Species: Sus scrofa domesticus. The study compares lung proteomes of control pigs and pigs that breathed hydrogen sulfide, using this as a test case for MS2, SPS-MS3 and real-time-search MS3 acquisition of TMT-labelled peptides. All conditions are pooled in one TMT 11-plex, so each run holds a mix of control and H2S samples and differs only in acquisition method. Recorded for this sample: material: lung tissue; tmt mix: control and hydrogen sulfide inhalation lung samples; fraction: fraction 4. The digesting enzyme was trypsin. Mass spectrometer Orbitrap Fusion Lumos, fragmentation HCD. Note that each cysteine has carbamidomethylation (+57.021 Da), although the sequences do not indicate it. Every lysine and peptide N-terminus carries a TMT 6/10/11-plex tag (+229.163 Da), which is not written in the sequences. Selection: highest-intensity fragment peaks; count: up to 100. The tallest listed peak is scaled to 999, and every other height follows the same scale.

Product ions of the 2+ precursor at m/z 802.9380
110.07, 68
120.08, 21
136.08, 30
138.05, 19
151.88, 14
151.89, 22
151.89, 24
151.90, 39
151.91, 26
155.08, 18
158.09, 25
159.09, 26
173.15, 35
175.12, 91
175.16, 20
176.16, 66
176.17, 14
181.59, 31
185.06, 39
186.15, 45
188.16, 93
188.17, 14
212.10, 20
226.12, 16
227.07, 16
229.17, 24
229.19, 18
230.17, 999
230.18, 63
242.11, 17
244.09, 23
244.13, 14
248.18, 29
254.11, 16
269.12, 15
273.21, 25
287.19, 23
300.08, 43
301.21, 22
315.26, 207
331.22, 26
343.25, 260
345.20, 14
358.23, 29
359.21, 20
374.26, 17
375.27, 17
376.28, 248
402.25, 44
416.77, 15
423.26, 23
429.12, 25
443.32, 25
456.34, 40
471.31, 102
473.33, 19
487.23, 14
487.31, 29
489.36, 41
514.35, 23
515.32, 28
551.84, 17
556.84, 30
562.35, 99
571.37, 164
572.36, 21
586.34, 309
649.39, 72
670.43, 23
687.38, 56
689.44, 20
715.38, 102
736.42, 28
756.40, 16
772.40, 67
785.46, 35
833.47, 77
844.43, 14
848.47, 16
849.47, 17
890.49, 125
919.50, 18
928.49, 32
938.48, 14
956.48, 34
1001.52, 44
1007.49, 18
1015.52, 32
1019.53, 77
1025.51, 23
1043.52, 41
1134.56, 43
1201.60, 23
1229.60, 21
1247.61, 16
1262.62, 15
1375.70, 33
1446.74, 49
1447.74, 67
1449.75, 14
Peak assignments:
376.28,y1
562.35,y2
649.39,y3
736.42,y4
833.47,y5
890.49,y6
1019.53,y7
1134.56,y8
1262.62,y9
343.25,b1
471.31,b2
586.34,b3
715.38,b4
772.40,b5
956.48,b7
1043.52,b8
1229.60,b9
1001.52,y7-18
938.48,b7-18
1025.51,b8-18
315.26,a1
443.32,a2
687.38,a4
928.49,a7
1015.52,a8
1201.60,a9
242.11,internal GPS
159.09,W immonium
230.17,tag ion
ID: LQDEGPSSWK, probability 99%
PTMs: only the fixed ones; Intensity explained: 60%; Bond coverage: 9 of 9; Neutral mass: 1603.861 Da; Order not fixed by the main ion series: none